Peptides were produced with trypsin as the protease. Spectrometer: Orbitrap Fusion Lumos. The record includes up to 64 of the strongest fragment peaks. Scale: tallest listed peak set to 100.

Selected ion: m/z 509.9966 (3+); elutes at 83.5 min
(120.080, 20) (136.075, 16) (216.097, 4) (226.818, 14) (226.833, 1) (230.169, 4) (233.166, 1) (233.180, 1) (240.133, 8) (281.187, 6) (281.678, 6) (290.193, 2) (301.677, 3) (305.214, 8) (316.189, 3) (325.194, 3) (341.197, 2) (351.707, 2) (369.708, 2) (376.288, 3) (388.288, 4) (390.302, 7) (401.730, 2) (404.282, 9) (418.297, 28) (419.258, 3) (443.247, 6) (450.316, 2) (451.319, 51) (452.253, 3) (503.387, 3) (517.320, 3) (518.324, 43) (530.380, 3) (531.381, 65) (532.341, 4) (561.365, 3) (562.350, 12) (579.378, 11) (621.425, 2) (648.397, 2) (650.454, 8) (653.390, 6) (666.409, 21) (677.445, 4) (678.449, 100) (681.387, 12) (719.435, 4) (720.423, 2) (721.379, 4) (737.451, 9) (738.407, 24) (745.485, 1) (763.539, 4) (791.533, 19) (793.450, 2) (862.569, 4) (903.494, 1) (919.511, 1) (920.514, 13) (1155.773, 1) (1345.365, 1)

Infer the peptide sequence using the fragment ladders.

Precursor record: m/z 509.9966 | charge 3+ | neutral mass 1526.968 Da.

y ladder as read from the C-terminus, with water plus a proton (19.018) as the base:
y1 451.319: +432.301 = K(+304.21)
y2 579.378: +128.059 = Q
y3 666.409: +87.031 = S
y4 737.451: +71.042 = A
Step from the final y ion to the whole peptide (MH+): 790.52 = a gap that this step does not resolve

Take a proton (1.007) as the start and read the b series from the N-terminus:
b1 418.297: +417.290 = L/I with the terminal +304.21
b2 531.381: +113.084 = L/I
b3 678.449: +147.068 = F
b4 791.533: +113.084 = L/I
b5 862.569: +71.036 = A
MH+ minus water minus the last b ion: 647.40 = a gap that this step does not resolve

The peptide assignment is (+304.21)-LIFLASQK(+304.21), for which the calculated mass is 1526.968 Da. Caveat: nothing in these steps tells L from I.

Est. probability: 99%
Peak assignments: 451.319 [y_1] | 579.378 [y_2] | 290.193 [y_2²⁺] | 666.409 [y_3] | 737.451 [y_4] | 418.297 [b_1] | 531.381 [b_2] | 678.449 [b_3] | 791.533 [b_4] | 862.569 [b_5] | 561.365 [y_2-H2O] | 562.350 [y_2-NH3] | 281.678 [y_2-NH3²⁺] | 648.397 [y_3-H2O] | 325.194 [y_3-NH3²⁺] | 719.435 [y_4-H2O] | 720.423 [y_4-NH3] | 390.302 [a_1] | 503.387 [a_2] | 650.454 [a_3] | 763.539 [a_4] | 216.097 [SQ internal] | 120.080 [immonium F] | 305.214 [intact tag]